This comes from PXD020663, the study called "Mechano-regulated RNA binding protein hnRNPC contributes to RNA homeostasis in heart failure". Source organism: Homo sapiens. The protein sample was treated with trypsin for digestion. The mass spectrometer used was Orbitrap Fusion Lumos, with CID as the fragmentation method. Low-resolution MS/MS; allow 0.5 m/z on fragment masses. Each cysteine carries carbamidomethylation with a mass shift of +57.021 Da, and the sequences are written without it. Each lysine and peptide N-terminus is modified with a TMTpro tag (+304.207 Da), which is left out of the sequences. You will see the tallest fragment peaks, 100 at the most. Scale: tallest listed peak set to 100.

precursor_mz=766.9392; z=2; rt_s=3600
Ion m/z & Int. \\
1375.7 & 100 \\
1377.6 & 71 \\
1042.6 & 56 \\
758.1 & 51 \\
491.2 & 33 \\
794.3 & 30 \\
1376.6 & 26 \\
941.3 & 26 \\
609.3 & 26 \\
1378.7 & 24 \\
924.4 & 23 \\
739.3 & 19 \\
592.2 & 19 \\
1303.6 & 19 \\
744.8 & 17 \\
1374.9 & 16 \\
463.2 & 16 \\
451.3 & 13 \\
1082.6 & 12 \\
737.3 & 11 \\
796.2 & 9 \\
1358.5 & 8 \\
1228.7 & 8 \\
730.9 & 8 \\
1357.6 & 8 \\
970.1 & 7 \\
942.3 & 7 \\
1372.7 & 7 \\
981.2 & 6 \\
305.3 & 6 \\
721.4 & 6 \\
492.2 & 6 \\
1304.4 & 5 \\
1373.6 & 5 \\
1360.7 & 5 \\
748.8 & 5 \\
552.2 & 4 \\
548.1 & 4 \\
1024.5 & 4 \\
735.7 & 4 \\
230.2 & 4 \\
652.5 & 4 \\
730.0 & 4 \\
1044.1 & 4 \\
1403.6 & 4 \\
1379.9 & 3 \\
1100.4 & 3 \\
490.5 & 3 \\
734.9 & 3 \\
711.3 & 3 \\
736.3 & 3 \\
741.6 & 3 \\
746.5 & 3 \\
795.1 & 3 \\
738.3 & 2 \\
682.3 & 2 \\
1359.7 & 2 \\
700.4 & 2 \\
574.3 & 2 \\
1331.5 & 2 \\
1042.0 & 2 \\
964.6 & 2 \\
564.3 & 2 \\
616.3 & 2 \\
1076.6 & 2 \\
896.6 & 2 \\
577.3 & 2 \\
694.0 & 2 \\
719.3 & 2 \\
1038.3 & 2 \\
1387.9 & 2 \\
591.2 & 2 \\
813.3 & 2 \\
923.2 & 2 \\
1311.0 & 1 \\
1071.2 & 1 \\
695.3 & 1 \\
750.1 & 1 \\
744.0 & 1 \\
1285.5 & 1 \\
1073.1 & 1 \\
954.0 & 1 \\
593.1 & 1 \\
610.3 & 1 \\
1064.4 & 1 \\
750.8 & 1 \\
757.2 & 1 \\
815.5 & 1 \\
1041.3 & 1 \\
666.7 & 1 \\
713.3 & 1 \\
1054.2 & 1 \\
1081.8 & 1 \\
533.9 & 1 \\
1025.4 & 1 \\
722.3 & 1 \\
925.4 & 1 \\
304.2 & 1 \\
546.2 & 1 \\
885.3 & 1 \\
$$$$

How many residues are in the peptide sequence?
Its length is 8 residues.

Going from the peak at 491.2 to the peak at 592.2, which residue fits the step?
Between the peaks lies a gap of 101.0, matching threonine (T), for which the residue mass is 101.0.

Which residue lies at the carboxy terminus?
K, that is, lysine.

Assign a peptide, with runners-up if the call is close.
- WTFGQGTK [0.99]

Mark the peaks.
y1 at 451.3 | a1 at 463.2 | b1 at 491.2 | b1 isotope at 492.2 | y2 at 552.2 | b2 at 592.2 | b2 isotope at 593.1 | y3 at 609.3 | y3 isotope at 610.3 | a3 at 711.3 | b3-H2O at 721.4 | b3-H2O isotope at 722.3 | y4 at 737.3 | y4 isotope at 738.3 | b3 at 739.3 | precursor-H2O++ at 758.1 | y5 at 794.3 | y5 isotope at 795.1 | b4 at 796.2 | b5 at 924.4 | b5 isotope at 925.4 | y6 at 941.3 | y6 isotope at 942.3 | y7-H2O at 1024.5 | y7 at 1042.6 | b7 at 1082.6

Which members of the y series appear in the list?
y1, y2, y3, y4, y5, y6 and y7.

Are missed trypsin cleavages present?
It has none.

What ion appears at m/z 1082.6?
The signal at m/z 1082.6 is annotated b7: the first 7 residues (WTFGQGT), charge 1+.

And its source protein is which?
Immunoglobulin kappa joining 1 (IGKJ1, A0A0A0MT89), residues 1 to 8.